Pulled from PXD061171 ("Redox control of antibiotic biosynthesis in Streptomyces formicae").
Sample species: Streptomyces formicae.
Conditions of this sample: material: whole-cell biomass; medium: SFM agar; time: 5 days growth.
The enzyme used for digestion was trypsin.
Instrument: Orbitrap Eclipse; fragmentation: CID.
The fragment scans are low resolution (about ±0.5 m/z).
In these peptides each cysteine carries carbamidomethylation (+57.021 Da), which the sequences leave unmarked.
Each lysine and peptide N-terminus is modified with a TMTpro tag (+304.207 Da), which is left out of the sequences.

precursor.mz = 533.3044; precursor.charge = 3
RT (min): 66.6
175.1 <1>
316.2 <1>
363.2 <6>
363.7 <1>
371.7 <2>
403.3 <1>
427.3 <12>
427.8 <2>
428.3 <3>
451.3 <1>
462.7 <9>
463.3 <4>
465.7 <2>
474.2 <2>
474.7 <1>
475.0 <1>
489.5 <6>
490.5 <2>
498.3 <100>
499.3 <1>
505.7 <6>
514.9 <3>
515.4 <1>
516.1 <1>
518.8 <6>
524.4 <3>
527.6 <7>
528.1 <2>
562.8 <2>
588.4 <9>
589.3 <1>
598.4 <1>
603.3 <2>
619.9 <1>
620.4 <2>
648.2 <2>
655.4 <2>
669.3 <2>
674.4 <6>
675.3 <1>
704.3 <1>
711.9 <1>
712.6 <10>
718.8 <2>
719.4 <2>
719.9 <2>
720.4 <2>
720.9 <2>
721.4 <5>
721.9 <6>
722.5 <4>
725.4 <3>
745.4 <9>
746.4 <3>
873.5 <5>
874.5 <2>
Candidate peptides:
1. ALVHQAAEALDR, probability 0.99
Formula: C63[13C]7H117N19[15N]2O21
Monoisotopic mass: 1596.8908 Da
Precursor error: +0.3 ppm
Matched intensity: 67%
Backbone bonds with an ion: 7 of 11
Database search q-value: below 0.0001
Ions assigned:
| m/z | ion |
|---|---|
| 363.2 | b4++ |
| 427.3 | b5++ |
| 462.7 | b6++ |
| 498.3 | b7++ |
| 505.7 | y9++ |
| 562.8 | b8++ |
| 588.4 | b3+ |
| 589.3 | b3+ 13C |
| 603.3 | y5+ |
| 674.4 | y6+ |
| 675.3 | y6+ 13C |
| 712.6 | b11++ |
| 725.4 | b4+ |
| 745.4 | y7+ |
| 746.4 | y7+ 13C |
| 873.5 | y8+ |
| 874.5 | y8+ 13C |